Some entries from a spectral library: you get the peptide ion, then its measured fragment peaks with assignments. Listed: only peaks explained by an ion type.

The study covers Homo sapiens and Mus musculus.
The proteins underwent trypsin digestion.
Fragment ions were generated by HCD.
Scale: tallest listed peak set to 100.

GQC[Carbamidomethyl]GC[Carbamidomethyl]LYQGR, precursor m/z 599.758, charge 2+
101.072 15 immonium Q
133.043 33 immonium C(cam)
136.076 100 immonium Y
169.061 24 b2-NH3
175.119 58 y1
186.088 33 b2
232.140 25 y2
360.201 23 y3
523.263 26 y4
636.346 15 y5
796.380 12 y6
853.401 37 y7
1013.432 55 y8
Reliability: 99%

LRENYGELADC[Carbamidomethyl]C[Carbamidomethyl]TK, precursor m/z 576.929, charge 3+
102.055 17 immonium E
129.103 58 y1-H2O
130.086 6 y1-NH3
133.044 9 immonium C(cam)
136.076 79 immonium Y
147.113 18 y1
157.134 8 int LA-CO
185.128 7 int LA
187.072 26 int GE
248.161 12 y2
253.165 6 b2-NH3
408.193 13 y3
513.277 21 b4
568.220 28 y4
648.352 8 a5
676.343 11 b5
683.250 39 y5
733.363 22 b6
754.286 60 y6
834.412 14 a7
862.411 100 b7
867.370 16 y7
975.490 10 b8
Reliability: 99%

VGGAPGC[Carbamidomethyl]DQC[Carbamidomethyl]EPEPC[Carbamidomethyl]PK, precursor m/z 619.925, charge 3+
101.071 10 immonium Q
102.055 26 immonium E
129.102 33 a2
130.087 11 y1-NH3
133.043 23 immonium C(cam)
147.113 18 y1
157.097 22 b2
186.087 10 int GGA
199.108 14 int EP-CO
214.119 76 b3
227.101 16 int EP
244.165 50 y2
257.161 57 a4
258.090 28 int PC[Carbamidomethyl]
285.156 46 b4
315.112 14 int PGC[Carbamidomethyl]
364.176 17 y6²⁺
430.139 31 int PGC[Carbamidomethyl]D
484.185 12 int PEPC[Carbamidomethyl]
501.250 100 y4
558.199 20 int PGC[Carbamidomethyl]DQ
612.279 10 y5-H2O
727.345 94 y6
787.306 11 y13²⁺
1016.411 11 y8
Reliability: 99%